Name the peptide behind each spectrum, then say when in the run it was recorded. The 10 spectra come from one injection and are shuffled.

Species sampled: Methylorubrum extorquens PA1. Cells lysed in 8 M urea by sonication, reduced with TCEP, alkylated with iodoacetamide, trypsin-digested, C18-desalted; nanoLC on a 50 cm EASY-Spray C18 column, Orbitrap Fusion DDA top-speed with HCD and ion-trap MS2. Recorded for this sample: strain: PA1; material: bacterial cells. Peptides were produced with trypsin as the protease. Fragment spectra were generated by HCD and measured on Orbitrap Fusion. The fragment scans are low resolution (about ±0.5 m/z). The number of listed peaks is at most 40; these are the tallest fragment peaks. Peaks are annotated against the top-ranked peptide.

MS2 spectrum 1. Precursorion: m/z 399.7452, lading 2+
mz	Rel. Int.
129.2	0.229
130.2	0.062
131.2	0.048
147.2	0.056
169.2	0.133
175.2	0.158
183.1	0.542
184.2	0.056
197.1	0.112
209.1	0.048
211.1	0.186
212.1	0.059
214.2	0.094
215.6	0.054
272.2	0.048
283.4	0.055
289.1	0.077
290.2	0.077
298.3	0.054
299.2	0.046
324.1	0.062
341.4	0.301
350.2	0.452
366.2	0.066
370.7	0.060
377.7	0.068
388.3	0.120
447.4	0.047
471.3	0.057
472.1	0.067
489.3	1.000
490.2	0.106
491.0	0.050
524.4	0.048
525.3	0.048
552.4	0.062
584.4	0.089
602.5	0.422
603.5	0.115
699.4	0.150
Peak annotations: 175.2 y1 +R; 289.1 y2 +N; 388.3 y3 +V; 489.3 y4 +T; 602.5 y5 +L; 699.4 y6 +P; 350.2 y6++; 197.1 b2 +VP; 272.2 y2-NH3; 471.3 y4-H2O; 584.4 y5-H2O; 341.4 y6-H2O++; 169.2 a2; 490.2 y4 isotope; 603.5 y5 isotope
Putative IDs:
1) VPLTVNR, 99%
tR = 25.7 min

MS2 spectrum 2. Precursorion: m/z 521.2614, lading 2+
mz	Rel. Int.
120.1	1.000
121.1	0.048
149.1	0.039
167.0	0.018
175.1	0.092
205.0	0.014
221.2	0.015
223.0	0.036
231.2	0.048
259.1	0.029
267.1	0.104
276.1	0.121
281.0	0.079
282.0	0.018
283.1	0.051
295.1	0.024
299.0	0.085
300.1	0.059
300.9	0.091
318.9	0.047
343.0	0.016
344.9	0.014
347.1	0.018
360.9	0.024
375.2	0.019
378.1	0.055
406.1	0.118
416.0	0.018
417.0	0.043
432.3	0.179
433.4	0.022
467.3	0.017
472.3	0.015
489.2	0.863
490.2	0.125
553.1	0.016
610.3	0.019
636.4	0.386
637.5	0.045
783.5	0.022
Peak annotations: 175.1 y1 +R; 276.1 y2 +T; 375.2 y3 +V; 432.3 y4 +G; 489.2 y5 +G; 636.4 y6 +F; 318.9 y6++; 783.5 y7 +F; 406.1 b3 +[-17.0265]-QFF; 231.2 a2; 378.1 a3; 120.1 F immonium; 433.4 y4 isotope; 490.2 y5 isotope; 637.5 y6 isotope
Putative IDs:
1) [-17.0265]-QFFFGGVTR, 99%
tR = 96.4 min

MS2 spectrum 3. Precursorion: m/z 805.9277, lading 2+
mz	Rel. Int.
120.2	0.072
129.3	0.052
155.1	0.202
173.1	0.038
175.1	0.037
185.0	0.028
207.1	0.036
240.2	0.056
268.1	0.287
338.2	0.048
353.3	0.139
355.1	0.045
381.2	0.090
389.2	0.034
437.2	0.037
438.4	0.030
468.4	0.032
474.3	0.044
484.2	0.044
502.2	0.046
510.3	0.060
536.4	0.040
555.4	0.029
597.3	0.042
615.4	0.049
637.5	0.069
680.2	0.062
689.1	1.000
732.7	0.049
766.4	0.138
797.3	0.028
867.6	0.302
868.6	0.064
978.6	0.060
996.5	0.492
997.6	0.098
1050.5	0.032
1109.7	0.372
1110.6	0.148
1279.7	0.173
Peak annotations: 175.1 y1 +R; 338.2 y2 +Y; 437.2 y3 +V; 536.4 y4 +V; 637.5 y5 +T; 766.4 y6 +E; 867.6 y7 +T; 996.5 y8 +E; 1109.7 y9 +I; 555.4 y9++; 1279.7 y11 +GL; 689.1 y12++ +P; 732.7 y13++ +S; 389.2 b4; 502.2 b5 +L; 615.4 b6 +I; 978.6 y8-H2O; 484.2 b5-H2O; 597.3 b6-H2O; 207.1 a2; 474.3 a5; 868.6 y7 isotope; 997.6 y8 isotope; 1110.6 y9 isotope
Putative IDs:
1) FSPGLIETETVVYR, 99%
tR = 70.1 min

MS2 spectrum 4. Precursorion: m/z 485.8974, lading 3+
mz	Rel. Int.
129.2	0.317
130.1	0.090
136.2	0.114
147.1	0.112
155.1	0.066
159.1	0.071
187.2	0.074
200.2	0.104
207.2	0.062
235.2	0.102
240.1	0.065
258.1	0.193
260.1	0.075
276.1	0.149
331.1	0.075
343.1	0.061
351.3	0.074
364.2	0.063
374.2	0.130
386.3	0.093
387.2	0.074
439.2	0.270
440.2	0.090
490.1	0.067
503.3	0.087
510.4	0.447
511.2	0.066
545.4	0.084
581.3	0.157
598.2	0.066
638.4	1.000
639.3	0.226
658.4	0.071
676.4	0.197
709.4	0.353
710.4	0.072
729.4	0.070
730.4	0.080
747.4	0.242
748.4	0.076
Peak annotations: 147.1 y1 +K; 276.1 y2 +E; 439.2 y3 +Y; 510.4 y4 +A; 581.3 y5 +A; 638.4 y6 +G; 709.4 y7 +A; 260.1 b2 +MK; 490.1 b4 +TE; 676.4 b6 +AD; 747.4 b7 +A; 374.2 b7++; 129.2 y1-H2O; 258.1 y2-H2O; 658.4 b6-H2O; 729.4 b7-H2O; 136.2 Y immonium; 440.2 y3 isotope; 511.2 y4 isotope; 639.3 y6 isotope; 710.4 y7 isotope; 748.4 b7 isotope
Putative IDs:
1) MKTEADAAGAAYEK, 99%
tR = 19.7 min

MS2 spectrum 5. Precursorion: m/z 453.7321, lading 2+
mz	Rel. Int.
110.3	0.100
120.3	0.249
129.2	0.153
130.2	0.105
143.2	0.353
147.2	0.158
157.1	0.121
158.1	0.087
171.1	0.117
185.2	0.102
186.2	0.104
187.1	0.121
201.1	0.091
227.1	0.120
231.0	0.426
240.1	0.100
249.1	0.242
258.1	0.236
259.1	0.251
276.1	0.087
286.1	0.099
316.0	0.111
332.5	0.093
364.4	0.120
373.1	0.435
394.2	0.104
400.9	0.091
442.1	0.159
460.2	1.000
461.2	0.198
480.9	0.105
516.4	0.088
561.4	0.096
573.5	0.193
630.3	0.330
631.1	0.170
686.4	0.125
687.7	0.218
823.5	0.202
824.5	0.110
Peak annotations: 147.2 y1 +K; 276.1 y2 +E; 373.1 y3 +P; 460.2 y4 +S; 231.0 y4++; 573.5 y5 +L; 630.3 y6 +G; 258.1 y2-H2O; 316.0 b3-H2O; 516.4 b5-H2O; 249.1 a2; 259.1 b2-H2O or y2-NH3; 120.3 F immonium; 461.2 y4 isotope
Putative IDs:
1) EFGLSPEK, 99%
tR = 38.3 min

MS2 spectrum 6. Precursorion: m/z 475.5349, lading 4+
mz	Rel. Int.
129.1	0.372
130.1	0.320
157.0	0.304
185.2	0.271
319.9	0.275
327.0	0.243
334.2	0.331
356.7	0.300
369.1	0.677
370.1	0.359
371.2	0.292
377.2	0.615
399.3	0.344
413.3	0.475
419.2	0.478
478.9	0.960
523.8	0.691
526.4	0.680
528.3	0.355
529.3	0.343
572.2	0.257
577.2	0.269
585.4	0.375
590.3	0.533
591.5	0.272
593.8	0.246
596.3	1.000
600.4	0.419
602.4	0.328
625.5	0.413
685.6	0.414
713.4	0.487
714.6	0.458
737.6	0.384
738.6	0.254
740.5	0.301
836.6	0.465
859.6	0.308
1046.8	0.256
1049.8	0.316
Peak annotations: 600.4 y6; 737.6 y7 +H; 836.6 y8 +V; 1046.8 y10 +PL; 523.8 y10++; 577.2 y16+++; 596.3 y17+++ +G; 685.6 b6; 585.4 b17+++; 129.1 y1-H2O
Putative IDs:
1) IGTERQPAPLVHALGIVK, 99%
tR = 51.2 min

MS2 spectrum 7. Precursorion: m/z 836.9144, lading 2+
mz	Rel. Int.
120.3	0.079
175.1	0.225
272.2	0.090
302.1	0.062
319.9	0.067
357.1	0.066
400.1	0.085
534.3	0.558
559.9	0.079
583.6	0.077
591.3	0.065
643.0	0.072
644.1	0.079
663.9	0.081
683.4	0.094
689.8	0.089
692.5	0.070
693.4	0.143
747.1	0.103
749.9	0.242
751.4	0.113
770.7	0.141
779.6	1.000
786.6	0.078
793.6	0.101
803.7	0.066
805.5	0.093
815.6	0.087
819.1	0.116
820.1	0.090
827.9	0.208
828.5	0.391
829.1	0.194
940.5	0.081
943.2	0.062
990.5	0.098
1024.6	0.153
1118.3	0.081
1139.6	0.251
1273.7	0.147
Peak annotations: 175.1 y1 +R; 534.3 y4 +FVI; 990.5 y8; 1273.7 y11 +PGE; 779.6 y13++ +RQ; 272.2 b2 +DR; 400.1 b3 +Q; 683.4 b6 +PGE; 1024.6 b9 +HFG; 1139.6 b10 +D; 644.1 b11++ +F; 693.4 b12++ +V; 749.9 b13++ +I; 692.5 y12-H2O++; 770.7 y13-H2O++; 827.9 precursor-H2O++; 120.3 F immonium
Putative IDs:
1) DRQPGEHFGDFVIR, 99%
tR = 48.5 min

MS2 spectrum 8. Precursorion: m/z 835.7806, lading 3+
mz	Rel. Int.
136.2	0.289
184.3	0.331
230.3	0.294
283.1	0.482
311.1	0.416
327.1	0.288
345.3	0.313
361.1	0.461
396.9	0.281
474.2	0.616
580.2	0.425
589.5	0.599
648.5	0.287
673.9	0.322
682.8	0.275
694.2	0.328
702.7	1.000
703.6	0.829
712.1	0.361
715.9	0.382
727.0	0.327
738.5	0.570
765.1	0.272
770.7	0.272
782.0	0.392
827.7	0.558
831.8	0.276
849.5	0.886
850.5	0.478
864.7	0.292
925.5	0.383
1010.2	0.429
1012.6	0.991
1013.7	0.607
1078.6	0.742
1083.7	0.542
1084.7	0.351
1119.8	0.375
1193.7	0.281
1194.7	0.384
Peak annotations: 361.1 y3 +TLK; 474.2 y4 +L; 589.5 y5 +D; 702.7 y6 +L; 849.5 y7 +F; 1012.6 y8 +Y; 1083.7 y9 +A; 770.7 y13++; 648.5 b7; 864.7 b9 +TD; 1078.6 b11 +TL; 1193.7 b12 +D; 712.1 b14++ +QT; 136.2 Y immonium; 850.5 y7 isotope; 1013.7 y8 isotope; 1084.7 y9 isotope
Putative IDs:
1) GAIVLHGTDTLDQTAYFLDLTLK, 99%
tR = 97.0 min

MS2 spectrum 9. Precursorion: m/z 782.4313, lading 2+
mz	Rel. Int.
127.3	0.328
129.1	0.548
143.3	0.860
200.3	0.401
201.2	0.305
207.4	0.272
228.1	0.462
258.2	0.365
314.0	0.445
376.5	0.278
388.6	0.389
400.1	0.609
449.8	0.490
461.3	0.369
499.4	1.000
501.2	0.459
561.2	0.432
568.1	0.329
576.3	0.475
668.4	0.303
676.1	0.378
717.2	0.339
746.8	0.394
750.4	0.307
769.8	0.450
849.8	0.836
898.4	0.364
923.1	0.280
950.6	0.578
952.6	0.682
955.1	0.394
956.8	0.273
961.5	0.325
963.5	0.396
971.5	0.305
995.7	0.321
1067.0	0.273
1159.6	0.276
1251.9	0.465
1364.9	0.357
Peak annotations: 376.5 y4; 750.4 y8; 849.8 y9 +V; 950.6 y10 +T; 1251.9 y12 +DW; 1364.9 y13 +I; 200.3 b2 +AK; 956.8 a9
Putative IDs:
1) AKIDWTVLGGFTAGK, 99%
tR = 72.8 min

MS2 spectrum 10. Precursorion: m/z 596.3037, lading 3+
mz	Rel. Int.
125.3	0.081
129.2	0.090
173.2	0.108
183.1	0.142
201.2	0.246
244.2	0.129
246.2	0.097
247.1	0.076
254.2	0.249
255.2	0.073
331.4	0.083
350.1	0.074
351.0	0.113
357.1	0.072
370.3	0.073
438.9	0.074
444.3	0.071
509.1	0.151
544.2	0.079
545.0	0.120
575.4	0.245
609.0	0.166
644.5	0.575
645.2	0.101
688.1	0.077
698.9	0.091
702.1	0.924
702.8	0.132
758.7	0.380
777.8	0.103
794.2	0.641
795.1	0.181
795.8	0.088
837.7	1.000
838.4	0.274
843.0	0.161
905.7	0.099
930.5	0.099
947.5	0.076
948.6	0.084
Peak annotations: 331.4 y2 +RR; 444.3 y8++; 509.1 y9++ +E; 544.2 y10++ +A; 609.0 y11++ +E; 644.5 y12++ +A; 702.1 y13++ +D; 758.7 y14++ +I; 794.2 y15++ +A; 837.7 y16++ +S; 201.2 b2 +LS; 183.1 b2-H2O; 254.2 b3-H2O; 173.2 a2; 244.2 a3
Putative IDs:
1) LSAIDAEAEGLGAEERR, 99%
tR = 47.6 min